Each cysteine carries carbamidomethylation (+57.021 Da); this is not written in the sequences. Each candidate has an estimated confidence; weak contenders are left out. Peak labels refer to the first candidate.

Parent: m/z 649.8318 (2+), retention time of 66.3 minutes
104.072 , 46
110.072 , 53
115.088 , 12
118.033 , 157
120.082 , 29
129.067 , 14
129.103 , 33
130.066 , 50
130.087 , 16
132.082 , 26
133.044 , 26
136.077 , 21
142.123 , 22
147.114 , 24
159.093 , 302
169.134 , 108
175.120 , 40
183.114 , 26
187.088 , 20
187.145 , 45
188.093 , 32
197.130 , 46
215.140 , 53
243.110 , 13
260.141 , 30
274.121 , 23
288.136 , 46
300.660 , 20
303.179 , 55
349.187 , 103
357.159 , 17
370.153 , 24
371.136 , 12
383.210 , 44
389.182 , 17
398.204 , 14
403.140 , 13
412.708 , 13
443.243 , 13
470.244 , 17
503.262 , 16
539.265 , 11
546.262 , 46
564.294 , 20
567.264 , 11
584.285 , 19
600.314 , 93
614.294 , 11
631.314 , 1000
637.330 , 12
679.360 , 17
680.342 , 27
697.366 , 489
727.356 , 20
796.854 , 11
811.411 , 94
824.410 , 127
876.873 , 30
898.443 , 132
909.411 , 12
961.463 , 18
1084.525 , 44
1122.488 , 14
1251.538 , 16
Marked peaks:
175.12  y1 +R
303.18  y3 +GA
503.26  y5 +AQ[+0.9840]
600.31  y6 +P
300.66  y6^2
697.37  y7 +P
349.19  y7^2
811.41  y8 +N
898.44  y9 +S
1084.53  y10 +W
215.14  b2 +IT
680.34  y7-NH3
197.13  b2-H2O
383.21  b3-H2O
470.24  b4-H2O
584.29  b5-H2O
187.15  a2
129.07  GA internal
260.14  TW-CO internal
274.12  WS internal
288.14  TW internal
159.09  imm W
Assignment: ITWSNPPAQ[+0.9840]GAR
Assignment confidence: very strong
Modifications: deamidation on Q9; Molecular formula: C57H87N17O18; Calculated monoisotopic mass: 1297.6415 Da; Precursor error: +5.8 ppm; From protein: Aspartate aminotransferase, cytoplasmic (GOT1, P17174); Position in protein: 294-305; Precursor neutral mass: 1297.649 Da

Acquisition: Biological source: Homo sapiens. Sample conditions: method: Q Exactive, LC-MS/MS. The sample was digested using trypsin. Fragmented using HCD.